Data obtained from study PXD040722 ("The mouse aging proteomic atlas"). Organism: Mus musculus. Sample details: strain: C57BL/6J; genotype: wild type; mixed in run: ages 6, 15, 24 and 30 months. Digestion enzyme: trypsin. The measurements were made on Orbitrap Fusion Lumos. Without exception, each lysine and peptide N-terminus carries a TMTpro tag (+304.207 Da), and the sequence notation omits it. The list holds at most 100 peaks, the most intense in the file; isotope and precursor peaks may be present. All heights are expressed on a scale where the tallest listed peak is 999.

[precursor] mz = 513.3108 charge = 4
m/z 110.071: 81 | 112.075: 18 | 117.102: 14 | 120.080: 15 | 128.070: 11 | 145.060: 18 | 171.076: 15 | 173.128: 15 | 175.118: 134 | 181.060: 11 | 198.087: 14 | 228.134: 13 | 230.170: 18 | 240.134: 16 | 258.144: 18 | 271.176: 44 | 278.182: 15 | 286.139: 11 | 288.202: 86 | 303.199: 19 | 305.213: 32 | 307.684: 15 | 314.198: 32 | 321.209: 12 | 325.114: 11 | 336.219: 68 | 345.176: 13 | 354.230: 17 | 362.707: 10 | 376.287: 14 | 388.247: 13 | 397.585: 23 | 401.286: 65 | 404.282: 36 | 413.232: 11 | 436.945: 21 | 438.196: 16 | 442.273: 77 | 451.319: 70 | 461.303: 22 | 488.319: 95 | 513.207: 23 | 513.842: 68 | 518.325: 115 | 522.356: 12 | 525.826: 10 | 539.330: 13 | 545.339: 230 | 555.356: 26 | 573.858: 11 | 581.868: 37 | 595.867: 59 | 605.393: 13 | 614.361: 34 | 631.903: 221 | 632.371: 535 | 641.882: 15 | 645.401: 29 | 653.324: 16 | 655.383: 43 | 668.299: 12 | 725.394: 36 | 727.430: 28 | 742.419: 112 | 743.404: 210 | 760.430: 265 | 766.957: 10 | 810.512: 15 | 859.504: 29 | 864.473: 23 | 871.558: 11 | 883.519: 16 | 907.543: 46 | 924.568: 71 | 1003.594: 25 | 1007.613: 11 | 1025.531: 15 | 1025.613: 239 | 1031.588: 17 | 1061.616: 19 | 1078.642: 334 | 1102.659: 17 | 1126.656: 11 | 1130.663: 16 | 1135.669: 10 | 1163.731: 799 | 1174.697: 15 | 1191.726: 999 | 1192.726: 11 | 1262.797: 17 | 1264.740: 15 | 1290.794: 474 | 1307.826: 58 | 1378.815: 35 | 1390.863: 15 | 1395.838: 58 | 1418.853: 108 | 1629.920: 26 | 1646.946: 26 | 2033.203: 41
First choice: VGGHLRPGIVQSGSIIR (very high, 99%)
Modified residues: only the fixed ones | Calculated mass: 2049.2132 Da | Precursor mass error: +0.4 ppm | Bond coverage: 15 of 16 | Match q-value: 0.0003 | Species: Mus musculus
Fragment ions: 110.071 [H immonium], 145.060 [internal-SG], 175.118 [y1], 228.134 [internal-VQ], 240.134 [internal-GSI-H2O], 258.144 [internal-GSI], 271.176 [y2-NH3], 288.202 [y2], 305.213 [whole tag], 307.684 [y6-H2O++], 345.176 [internal-SGSI], 376.287 [a1], 401.286 [y3], 404.282 [b1], 461.303 [b2], 488.319 [y4], 518.325 [b3], 545.339 [y5], 614.361 [y6-H2O], 632.371 [y6], 641.882 [y12++], 655.383 [b4], 742.419 [y7-H2O], 743.404 [y7-NH3], 760.430 [y7], 766.957 [y14++], 859.504 [y8], 907.543 [b6-NH3], 924.568 [b6], 1025.613 [prec++], 1061.616 [b8-NH3], 1078.642 [b8], 1126.656 [y11], 1163.731 [a9], 1174.697 [b9-NH3], 1191.726 [b9], 1192.726 [b9 isotope], 1262.797 [a10], 1264.740 [y12-H2O], 1290.794 [b10], 1378.815 [y13-NH3], 1390.863 [a11], 1395.838 [y13], 1418.853 [b11], 1629.920 [y16-NH3], 1646.946 [y16]